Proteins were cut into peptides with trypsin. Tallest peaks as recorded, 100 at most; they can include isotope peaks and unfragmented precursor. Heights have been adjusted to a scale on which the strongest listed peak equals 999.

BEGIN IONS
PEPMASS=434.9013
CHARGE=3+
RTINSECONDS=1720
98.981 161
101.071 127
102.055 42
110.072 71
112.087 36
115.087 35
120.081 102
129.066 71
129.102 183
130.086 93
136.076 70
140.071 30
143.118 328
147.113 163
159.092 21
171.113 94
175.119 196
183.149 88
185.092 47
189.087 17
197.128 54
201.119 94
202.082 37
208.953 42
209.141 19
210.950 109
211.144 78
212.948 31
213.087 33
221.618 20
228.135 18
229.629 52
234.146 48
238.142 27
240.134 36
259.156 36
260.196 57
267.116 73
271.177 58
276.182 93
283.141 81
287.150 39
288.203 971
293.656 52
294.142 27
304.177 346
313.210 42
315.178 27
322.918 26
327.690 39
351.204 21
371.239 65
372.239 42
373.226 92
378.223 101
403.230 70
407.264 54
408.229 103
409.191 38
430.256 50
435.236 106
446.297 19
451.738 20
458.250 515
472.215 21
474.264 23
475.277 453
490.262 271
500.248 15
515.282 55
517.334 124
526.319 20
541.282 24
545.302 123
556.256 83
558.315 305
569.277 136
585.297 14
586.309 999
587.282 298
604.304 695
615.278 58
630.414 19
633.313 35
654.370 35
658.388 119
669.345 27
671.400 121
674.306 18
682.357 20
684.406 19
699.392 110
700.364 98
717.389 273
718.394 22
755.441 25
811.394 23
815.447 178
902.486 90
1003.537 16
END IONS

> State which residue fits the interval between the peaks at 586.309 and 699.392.
Subtraction gives 113.083, which matches the residue mass of leucine or isoleucine (L/I) (113.084).

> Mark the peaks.
101.071 = Q immonium, 112.087 = R-NH3 immonium, 120.081 = F immonium, 175.119 = y1, 201.119 = b3²⁺, 202.082 = internal NS, 228.135 = internal LN, 229.629 = b4²⁺, 271.177 = y2-NH3, 276.182 = a2, 283.141 = internal PGQ, 287.150 = b2-NH3, 288.203 = y2, 293.656 = b5²⁺, 294.142 = y5-NH3²⁺, 304.177 = b2, 403.230 = y3, 430.256 = a4, 451.738 = y8²⁺, 458.250 = b4, 490.262 = y4, 558.315 = a5, 569.277 = b5-NH3, 586.309 = b5, 587.282 = y5-NH3, 604.304 = y5, 671.400 = a6, 699.392 = b6, 700.364 = y6-NH3, 717.389 = y6, 718.394 = y6 13C

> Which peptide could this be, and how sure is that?
RFPGQLNSDLR [99%]

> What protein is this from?
Tubulin beta chain (SMACR_00640, A0A8S8ZB69), residues 195 to 205 (shared; other genes: 1).

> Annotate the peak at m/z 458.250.
The peak at m/z 458.250 is b4: the first 4 residues (RFPG), charge 1+.

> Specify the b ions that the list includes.
b2, b3, b4, b5 and b6.